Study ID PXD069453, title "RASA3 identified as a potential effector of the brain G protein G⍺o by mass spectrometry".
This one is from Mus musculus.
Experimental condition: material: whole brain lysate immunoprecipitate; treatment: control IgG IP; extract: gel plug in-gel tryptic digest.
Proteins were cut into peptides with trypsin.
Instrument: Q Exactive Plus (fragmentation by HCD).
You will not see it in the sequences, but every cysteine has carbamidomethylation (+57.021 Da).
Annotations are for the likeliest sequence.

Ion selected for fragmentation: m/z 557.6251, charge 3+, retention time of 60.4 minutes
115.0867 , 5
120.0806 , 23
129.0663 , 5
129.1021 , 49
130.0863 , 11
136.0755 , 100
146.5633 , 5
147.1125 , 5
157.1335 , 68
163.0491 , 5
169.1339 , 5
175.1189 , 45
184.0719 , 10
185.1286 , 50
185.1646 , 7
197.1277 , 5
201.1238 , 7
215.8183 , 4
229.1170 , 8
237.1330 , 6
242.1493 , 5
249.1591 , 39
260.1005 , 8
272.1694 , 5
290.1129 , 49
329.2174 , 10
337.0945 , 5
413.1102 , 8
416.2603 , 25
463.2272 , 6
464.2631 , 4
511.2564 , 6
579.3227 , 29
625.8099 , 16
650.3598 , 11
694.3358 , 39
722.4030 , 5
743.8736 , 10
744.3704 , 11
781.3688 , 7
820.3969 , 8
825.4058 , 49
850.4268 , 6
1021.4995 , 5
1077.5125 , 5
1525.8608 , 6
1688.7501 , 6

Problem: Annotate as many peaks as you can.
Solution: 129.0663 -> int(GA); 136.0755 -> imm(Y); 157.1335 -> a2+; 175.1189 -> y1+; 185.1286 -> b2+; 237.1330 -> int(VH); 242.1493 -> int(GAL); 416.2603 -> y4+; 463.2272 -> y12+++; 511.2564 -> b9++; 579.3227 -> y5+; 625.8099 -> y11++; 650.3598 -> y6+; 694.3358 -> y12++; 743.8736 -> y13++; 744.3704 -> y13++ 13C; 850.4268 -> y8+; 1021.4995 -> b9+

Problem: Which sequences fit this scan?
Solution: ALVHERDEAAYGALR (secure, 99%)